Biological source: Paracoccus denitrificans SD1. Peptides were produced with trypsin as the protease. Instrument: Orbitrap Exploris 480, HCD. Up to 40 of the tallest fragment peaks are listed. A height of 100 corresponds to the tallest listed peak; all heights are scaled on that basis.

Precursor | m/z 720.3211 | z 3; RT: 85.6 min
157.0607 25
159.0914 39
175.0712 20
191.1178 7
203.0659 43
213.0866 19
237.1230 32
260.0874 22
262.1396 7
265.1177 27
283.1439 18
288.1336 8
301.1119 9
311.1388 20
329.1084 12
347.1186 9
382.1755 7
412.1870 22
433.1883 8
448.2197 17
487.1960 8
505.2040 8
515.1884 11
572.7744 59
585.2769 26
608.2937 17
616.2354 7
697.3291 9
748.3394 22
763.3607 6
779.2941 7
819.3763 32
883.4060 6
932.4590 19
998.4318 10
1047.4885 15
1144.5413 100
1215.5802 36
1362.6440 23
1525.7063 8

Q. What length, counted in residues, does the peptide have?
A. 18 residues long.

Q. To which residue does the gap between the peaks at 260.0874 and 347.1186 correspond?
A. The residue matching the gap of 87.0312 is serine (S), residue mass 87.0320.

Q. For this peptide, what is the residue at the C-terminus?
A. K, lysine.

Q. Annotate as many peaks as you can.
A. 1144.5413 = y9, 572.7744 = y9^2, 203.0659 = b2, 159.0914 = W immonium, 1215.5802 = y10, 819.3763 = y6, 237.1230 = internal TY-CO, 265.1177 = internal TY, 585.2769 = y4, 1362.6440 = y11, 748.3394 = y5, 412.1870 = internal TYF, 260.0874 = b3, 311.1388 = internal YF, 175.0712 = a2, 932.4590 = y7, 213.0866 = internal PD, 283.1439 = internal YF-CO, 608.2937 = y10^2, 448.2197 = y3, 1047.4885 = y8, 329.1084 = b4-H2O, 515.1884 = b5-H2O, 697.3291 = internal PDIAYH, 347.1186 = b4, 288.1336 = internal WT, 1525.7063 = y12, 616.2354 = b6-H2O, 779.2941 = b7-H2O, 262.1396 = y2, 382.1755 = internal YFA, 763.3607 = y12^2

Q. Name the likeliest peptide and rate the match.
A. SDGSWTYFAPDIAYHWDK
Confidence in the match: 0.99